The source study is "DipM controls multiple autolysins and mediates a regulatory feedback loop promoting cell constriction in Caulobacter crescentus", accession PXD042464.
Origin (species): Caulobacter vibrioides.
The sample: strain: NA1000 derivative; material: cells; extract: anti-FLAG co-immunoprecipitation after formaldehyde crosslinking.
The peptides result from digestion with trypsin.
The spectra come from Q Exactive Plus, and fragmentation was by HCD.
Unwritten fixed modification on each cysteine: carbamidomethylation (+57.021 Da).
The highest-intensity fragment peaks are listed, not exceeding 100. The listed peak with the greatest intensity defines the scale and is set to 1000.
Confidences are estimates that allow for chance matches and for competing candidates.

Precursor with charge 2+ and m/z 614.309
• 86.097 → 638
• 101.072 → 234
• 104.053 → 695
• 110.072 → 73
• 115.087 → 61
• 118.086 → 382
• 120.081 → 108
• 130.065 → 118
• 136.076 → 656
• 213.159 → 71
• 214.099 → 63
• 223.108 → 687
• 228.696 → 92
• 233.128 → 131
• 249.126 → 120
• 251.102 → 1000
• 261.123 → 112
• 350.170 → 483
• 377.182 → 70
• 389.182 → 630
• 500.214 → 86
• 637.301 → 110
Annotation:
ion	m/z
y1	118.086
y2	249.126
y3	377.182
y5	637.301
b2	251.102
b3	350.170
a2	223.108
int(VL)	213.159
int(PY-CO)	233.128
int(PY)	261.123
int(QPY)	389.182
immonium L/I	86.097
immonium Q	101.072
immonium M	104.053
immonium Y	136.076
Possible sequences:
1. SYVLQPYQMV | very high
Modified residues: none
Elemental formula: C57H86N12O16S
Calculated monoisotopic mass: 1226.6005 Da
Intensity explained: 91%
Specificity: one end was not made by the enzyme